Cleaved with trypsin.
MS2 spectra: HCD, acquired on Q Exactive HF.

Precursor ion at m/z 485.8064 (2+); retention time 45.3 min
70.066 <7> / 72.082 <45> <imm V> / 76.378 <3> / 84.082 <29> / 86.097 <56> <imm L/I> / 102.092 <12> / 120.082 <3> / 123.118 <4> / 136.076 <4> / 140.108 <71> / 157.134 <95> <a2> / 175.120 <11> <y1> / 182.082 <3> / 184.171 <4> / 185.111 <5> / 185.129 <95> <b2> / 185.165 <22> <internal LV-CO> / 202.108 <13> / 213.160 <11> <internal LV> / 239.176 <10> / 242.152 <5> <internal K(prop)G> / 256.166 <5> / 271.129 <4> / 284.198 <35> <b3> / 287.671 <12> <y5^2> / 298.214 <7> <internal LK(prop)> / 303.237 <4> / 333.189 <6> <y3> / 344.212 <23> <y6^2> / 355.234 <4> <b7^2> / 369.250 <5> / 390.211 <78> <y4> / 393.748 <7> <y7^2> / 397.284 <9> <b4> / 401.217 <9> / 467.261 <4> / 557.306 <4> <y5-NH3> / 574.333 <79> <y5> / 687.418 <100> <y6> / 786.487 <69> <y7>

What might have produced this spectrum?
{"ALVLK(prop)GASR": 0.90}